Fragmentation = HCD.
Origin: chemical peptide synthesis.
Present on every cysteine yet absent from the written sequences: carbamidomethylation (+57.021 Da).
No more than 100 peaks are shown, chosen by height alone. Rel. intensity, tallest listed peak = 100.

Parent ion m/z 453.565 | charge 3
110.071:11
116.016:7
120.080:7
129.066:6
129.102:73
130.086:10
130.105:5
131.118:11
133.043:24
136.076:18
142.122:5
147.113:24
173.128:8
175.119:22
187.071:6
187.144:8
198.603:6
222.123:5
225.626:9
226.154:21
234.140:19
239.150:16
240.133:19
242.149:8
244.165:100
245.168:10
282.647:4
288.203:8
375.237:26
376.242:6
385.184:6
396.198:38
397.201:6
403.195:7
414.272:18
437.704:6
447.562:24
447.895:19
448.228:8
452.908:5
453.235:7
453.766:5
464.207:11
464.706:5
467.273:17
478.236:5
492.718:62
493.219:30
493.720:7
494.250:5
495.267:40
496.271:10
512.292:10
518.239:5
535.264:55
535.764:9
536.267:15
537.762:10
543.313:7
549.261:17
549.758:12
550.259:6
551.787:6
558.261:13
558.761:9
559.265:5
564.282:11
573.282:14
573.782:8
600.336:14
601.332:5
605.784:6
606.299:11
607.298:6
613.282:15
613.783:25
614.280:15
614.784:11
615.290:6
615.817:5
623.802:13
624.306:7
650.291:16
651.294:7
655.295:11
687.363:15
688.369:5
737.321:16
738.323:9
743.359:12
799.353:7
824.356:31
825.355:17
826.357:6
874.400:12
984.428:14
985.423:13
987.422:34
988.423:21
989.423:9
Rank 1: QQRVCSGEGLPK
Conf.: secure, 99%
Could also be: n/a
Modified residues: only the fixed ones
Calculated mass: 1357.6772 Da
Intensity explained: 49%
Backbone bonds with an ion: 9 of 11
Measured neutral mass: 1357.673 Da
Order not fixed by the main ion series: R3-V4, G9-L10
What each peak is: [(129.102, "y1-H2O"), (130.086, "y1-NH3"), (130.105, "y1-H2O isotope"), (133.043, "imm(C(cam))"), (147.113, "y1"), (198.603, "b3-NH3++"), (226.154, "y2-H2O"), (244.165, "y2"), (245.168, "y2 isotope"), (396.198, "b3-NH3"), (397.201, "b3-NH3 isotope"), (414.272, "y4"), (447.562, "precursor-H2O+++"), (447.895, "precursor-H2O+++ isotope"), (448.228, "precursor-H2O+++ 2nd isotope"), (464.207, "b8-H2O++"), (464.706, "b8-H2O++ isotope"), (492.718, "b9-H2O++"), (493.219, "b9-H2O++ isotope"), (493.720, "b9-H2O++ 2nd isotope"), (495.267, "b4-NH3"), (496.271, "b4-NH3 isotope"), (512.292, "b4"), (543.313, "y5"), (549.261, "b10-H2O++"), (549.758, "b10-H2O++ isotope"), (550.259, "b10-H2O++ 2nd isotope"), (551.787, "y10++"), (558.261, "b10++"), (558.761, "b10++ isotope"), (559.265, "b10++ 2nd isotope"), (600.336, "y6"), (615.817, "y11++"), (655.295, "b5-NH3"), (687.363, "y7"), (688.369, "y7 isotope"), (799.353, "b7-NH3"), (984.428, "b9-H2O")]